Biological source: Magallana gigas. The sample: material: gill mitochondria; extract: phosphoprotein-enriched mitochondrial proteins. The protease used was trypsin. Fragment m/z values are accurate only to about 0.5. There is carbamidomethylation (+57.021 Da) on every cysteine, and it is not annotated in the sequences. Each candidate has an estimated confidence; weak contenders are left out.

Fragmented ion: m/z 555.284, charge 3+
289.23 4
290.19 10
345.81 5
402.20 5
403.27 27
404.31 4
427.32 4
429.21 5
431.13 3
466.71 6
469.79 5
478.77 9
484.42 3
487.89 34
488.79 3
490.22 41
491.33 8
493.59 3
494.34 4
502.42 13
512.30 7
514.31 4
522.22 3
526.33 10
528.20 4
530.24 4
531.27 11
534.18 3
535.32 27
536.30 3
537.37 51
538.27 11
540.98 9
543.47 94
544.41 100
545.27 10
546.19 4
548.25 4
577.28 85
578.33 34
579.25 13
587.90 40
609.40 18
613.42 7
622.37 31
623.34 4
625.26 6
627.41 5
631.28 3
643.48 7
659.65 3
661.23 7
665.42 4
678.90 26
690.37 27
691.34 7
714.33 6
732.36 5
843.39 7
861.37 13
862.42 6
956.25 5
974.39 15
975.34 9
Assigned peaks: y2 at 290.19; y3 at 403.27; y4 at 490.22; y5 at 577.28; y6 at 690.37; y7^2 at 402.20; y8^2 at 466.71; y9^2 at 502.42; y11^2 at 609.40; b5 at 548.25; b6 at 661.23; b7 at 732.36; b8 at 861.37; b9 at 974.39; b9^2 at 487.89; b10^2 at 544.41; b11^2 at 587.90; b12^2 at 631.28; b4-H2O at 429.21; b5-H2O at 530.24; b7-H2O at 714.33; b8-H2O at 843.39; b9-H2O^2 at 478.77; b10-H2O^2 at 535.32; b12-H2O^2 at 622.37; b13-H2O^2 at 678.90; y3 isotope at 404.31; y4 isotope at 491.33; y5 isotope at 578.33; y6 isotope at 691.34; b8 isotope at 862.42; b9 isotope at 975.34
Peptide matches:
1) EDTTTLAEILSSIDR, almost certain, 99%
Monoisotopic mass: 1662.8312 Da; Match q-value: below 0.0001; Observed mass: 1662.830 Da; Order not shown by the fragments: E1-T4, D14-R15